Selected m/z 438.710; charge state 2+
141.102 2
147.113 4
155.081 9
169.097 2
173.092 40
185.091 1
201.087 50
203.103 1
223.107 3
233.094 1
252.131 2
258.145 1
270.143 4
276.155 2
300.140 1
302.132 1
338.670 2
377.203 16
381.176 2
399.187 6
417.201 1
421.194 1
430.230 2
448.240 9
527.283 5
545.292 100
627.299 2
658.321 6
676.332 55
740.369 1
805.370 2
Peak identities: PA-28 internal (141.102) | y1 (147.113) | PA internal (169.097) | a2 (173.092) | b2 (201.087) | PAT-18 internal (252.131) | y2-18 (258.145) | PAT internal (270.143) | y2 (276.155) | MPA internal (300.140) | ATE internal (302.132) | y6^2+ (338.670) | y3 (377.203) | PATE internal (399.187) | y4-18 (430.230) | y4 (448.240) | y5-18 (527.283) | y5 (545.292) | y6-18 (658.321) | y6 (676.332) | y7 (805.370)
Call: AEMPATEK
Assignment confidence: near certain
Monoisotopic mass: 875.4059 Da; Intensity explained: 93%; Taxon: Homo sapiens; Observed mass: 875.405 Da

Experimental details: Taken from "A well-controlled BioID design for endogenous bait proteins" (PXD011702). Species sampled: Homo sapiens. The sample: strain: HCT116; material: cells; treatment: doxorubicin and biotin; dose: doxorubicin 1 µM; biotin 50 µM; time: 24 h; medium: McCoy's 5A with dialyzed FBS; extract: streptavidin enrichment of biotinylated proteins. The proteins were cleaved with trypsin. Instrument for these spectra: Q Exactive. Fragment m/z values are singly charged equivalents where a charge could be assigned, and as recorded otherwise.